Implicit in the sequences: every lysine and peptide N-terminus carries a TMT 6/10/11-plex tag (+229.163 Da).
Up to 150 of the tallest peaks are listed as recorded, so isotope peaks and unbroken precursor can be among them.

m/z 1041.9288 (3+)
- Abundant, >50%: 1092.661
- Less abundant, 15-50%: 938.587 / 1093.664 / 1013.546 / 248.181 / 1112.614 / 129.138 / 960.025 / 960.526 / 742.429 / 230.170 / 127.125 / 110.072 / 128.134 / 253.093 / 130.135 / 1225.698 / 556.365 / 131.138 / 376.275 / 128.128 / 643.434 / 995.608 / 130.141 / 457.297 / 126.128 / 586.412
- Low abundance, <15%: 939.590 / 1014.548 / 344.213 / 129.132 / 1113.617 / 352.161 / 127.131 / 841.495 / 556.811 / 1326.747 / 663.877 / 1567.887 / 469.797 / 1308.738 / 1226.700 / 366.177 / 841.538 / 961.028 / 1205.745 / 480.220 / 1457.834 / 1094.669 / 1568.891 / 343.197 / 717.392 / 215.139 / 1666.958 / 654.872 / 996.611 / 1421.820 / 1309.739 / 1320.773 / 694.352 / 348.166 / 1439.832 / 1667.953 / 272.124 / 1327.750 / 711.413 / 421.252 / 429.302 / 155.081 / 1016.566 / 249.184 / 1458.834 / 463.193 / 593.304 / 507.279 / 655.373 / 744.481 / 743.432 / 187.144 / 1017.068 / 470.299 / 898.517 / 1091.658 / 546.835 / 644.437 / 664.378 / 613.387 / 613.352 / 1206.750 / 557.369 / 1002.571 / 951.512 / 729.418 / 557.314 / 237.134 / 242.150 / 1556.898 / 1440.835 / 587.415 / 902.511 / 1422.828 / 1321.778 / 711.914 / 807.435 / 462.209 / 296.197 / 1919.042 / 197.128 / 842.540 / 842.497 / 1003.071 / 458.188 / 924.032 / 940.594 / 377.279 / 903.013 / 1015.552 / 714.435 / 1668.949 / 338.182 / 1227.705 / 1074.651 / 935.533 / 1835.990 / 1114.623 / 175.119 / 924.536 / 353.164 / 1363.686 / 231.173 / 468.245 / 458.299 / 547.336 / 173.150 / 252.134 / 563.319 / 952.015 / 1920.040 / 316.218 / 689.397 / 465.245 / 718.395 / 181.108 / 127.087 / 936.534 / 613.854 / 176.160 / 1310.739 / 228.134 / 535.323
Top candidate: NIVGEVGDVITIQVHDIPGPPTGPIK, 99%
Calculated monoisotopic mass: 3122.7745 Da | Error: -3.2 ppm | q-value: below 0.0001 | Protein match: Titin (TTN, A0A5F5PKC5)
Fragment ions: y9 (1092.661), y7 (938.587), y9 13C (1093.664), b8 (1013.546), b9 (1112.614), reporter ion (129.138), b16^2 (960.025), b16^2 13C (960.526), b5 (742.429), intact tag (230.170), reporter ion (127.125), Imm-H (110.072), reporter ion (128.134), int(HD) (253.093), reporter ion (130.135), b10 (1225.698), b3 (556.365), reporter ion (131.138), y1 (376.275), reporter ion (128.128), y4 (643.434), y8 (995.608), reporter ion (130.141), b2 (457.297), reporter ion (126.128), y3 (586.412), y7 13C (939.590), b8 13C (1014.548), b1 (344.213), reporter ion (129.132), b9 13C (1113.617), int(VHD) (352.161), reporter ion (127.131), b6 (841.495), b11 (1326.747), b13 (1567.887), y7^2 (469.797), b11-18 (1308.738), b10 13C (1226.700), int(HDI) (366.177), y6 (841.538), b16^2 13C2 (961.028), y10 (1205.745), int(QVHD) (480.220), y12 (1457.834), y9 13C2 (1094.669), b13 13C (1568.891), int(TIQ) (343.197), int(IT) (215.139), b14 (1666.958), y8 13C (996.611), b12-18 (1421.820), b11-18 13C (1309.739), y11 (1320.773), b12 (1439.832), b14 13C (1667.953), int(VGD) (272.124), b11 13C (1327.750), a2 (429.302), int(PG) (155.081), b17^2 (1016.566), y12 13C (1458.834), y5 (744.481), b5 13C (743.432), int(IT-28) (187.144), b17^2 13C (1017.068), y7^2 13C (470.299), b7 (898.517), y9^2 (546.835), y4 13C (644.437), b4 (613.387), y10 13C (1206.750), b3 13C (557.369), b16-17^2 (951.512), y12^2 (729.418), int(VH) (237.134), int(IQ) (242.150), y13 (1556.898), b12 13C (1440.835), y3 13C (587.415), b15^2 (902.511), b12-18 13C (1422.828), y11 13C (1321.778), b16 (1919.042), int(IT-18) (197.128), y6 13C (842.540), b6 13C (842.497), y7 13C2 (940.594), y1 13C (377.279), b15^2 13C (903.013), b8 13C2 (1015.552), a5 (714.435), b14 13C2 (1668.949), b10 13C2 (1227.705), y9-18 (1074.651), b9 13C2 (1114.623), int(VHD) 13C (353.164), intact tag 13C (231.173), b2 13C (458.299), y9^2 13C (547.336), int(PGP) (252.134), int(PPTGPI) (563.319), b16-17^2 13C (952.015), b16 13C (1920.040), a1 (316.218), int(VHDI) (465.245), int(PG-28) (127.087), b11-18 13C2 (1310.739), int(QV) (228.134)

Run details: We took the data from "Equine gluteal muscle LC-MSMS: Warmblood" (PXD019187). The origin of the sample is Equus caballus. Sample details: strain: Warmblood; material: gluteus medius muscle; mixed groups: myofibrillar myopathy and control horses in one TMT10 set; extract: RIPA buffer protein extract, tryptic peptides. Protein digestion was performed with trypsin. The measurements were made on Q Exactive HF.